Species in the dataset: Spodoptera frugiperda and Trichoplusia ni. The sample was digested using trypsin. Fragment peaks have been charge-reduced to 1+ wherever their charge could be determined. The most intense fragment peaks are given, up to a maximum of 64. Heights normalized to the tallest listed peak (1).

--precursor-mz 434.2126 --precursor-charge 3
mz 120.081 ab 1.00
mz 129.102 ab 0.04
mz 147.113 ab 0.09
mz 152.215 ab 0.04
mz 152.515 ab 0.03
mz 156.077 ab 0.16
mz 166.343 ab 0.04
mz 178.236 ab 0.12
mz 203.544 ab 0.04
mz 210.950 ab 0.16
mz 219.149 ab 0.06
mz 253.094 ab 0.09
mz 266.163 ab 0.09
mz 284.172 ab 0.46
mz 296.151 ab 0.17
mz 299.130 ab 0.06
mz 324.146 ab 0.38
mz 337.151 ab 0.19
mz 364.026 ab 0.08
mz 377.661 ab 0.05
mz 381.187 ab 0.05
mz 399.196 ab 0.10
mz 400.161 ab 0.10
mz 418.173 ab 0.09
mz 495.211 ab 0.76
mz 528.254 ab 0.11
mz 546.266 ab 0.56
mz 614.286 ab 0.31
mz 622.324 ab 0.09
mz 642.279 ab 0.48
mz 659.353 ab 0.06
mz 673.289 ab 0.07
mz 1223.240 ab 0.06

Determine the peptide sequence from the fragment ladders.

The precursor, m/z 434.2126 with charge state 3+, has neutral mass 1299.616 Da.

The y series goes from the C-terminus, and its starting value is water plus a proton (19.018):
y1 147.113: +128.095 = K
y2 284.172: +137.059 = H
y3 399.196: +115.024 = D
y4 546.266: +147.070 = F
y5 659.353: +113.087 = L/I
From the last y ion to the whole peptide (MH+): 641.27 = a gap (residues unknown)

b series, read from the N-terminus, beginning at a proton (1.007):
b2 324.146: +323.139 = a gap that fits H + W (order open)
b4 495.211: +171.065 = a gap that fits G + N (order open)
b5 642.279: +147.068 = F

These steps get as far as [323.139][171.065]FLFDHK, leaving the gaps open. Any L could be I.

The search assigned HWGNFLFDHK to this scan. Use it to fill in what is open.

- HW: calculated 323.138, observed 323.139
- GN: calculated 171.064, observed 171.065
The whole peptide comes to 1299.615 Da, against 1299.616 measured.

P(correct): 0.99
Peak identities:
147.113 y1
284.172 y2
399.196 y3
546.266 y4
659.353 y5
324.146 b2
495.211 b4
642.279 b5
129.102 y1-H2O
266.163 y2-H2O
381.187 y3-H2O
528.254 y4-H2O
296.151 a2
614.286 a5
253.094 int DH
400.161 int FDH
120.081 F immonium